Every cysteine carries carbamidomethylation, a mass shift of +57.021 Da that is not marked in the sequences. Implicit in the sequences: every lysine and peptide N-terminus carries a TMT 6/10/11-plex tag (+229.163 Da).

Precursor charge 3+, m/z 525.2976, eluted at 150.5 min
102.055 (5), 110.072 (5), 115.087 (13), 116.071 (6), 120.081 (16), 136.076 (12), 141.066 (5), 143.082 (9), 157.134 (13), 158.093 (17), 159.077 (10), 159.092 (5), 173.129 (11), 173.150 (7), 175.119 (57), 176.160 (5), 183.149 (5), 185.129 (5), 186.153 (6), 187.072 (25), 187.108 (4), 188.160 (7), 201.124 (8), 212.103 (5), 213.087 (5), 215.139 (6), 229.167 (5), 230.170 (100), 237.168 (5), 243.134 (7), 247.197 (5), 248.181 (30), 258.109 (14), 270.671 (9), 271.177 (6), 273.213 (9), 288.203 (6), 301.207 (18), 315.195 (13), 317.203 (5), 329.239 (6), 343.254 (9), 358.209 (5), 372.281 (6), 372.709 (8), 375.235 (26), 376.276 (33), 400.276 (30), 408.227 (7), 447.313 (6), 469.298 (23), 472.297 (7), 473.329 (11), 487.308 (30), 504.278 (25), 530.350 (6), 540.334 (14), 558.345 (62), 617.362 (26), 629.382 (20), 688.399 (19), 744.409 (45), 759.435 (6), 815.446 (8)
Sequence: AVSAADAAALESLR
Certainty: confident
Modifications: only the fixed ones; Chemical formula: C64[13C]4H117N18[15N]O23; Calculated monoisotopic mass: 1572.8674 Da; Explained intensity: 74%; Bond coverage: 13 of 13; Neutral mass: 1572.871 Da; Residues the ladder does not order: none
Peak annotations:
  102.055 immonium E
  115.087 AA-CO internal
  141.066 SA-H2O internal
  143.082 AA internal
  157.134 AL-CO internal
  158.093 y1-NH3
  159.077 SA internal
  173.129 SL-CO internal
  175.119 y1
  185.129 AL internal
  187.072 AD internal
  187.108 VS internal
  201.124 SL internal
  215.139 LE-CO internal
  230.170 whole tag
  243.134 LE internal
  258.109 AAD internal
  271.177 y2-NH3
  273.213 a1
  288.203 y2
  301.207 b1
  358.209 y3-NH3
  372.281 a2
  375.235 y3
  400.276 b2
  469.298 b3-H2O
  487.308 b3
  504.278 y4
  530.350 a4
  540.334 b4-H2O
  558.345 b4
  617.362 y5
  629.382 b5
  688.399 y6
  744.409 b6
  759.435 y7
  815.446 b7

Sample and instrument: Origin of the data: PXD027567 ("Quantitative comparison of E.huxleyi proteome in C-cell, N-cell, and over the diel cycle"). organism=Emiliania huxleyi. Cells sonicated in SDS buffer, FASP/on-filter tryptic digest, TMT labelling, C18 desalting; nanoLC (EASY-nLC 1000, C18, 4 h gradient) on Q Exactive HF. Protease used: trypsin. Fragmentation was carried out by HCD, with Q Exactive HF as the instrument.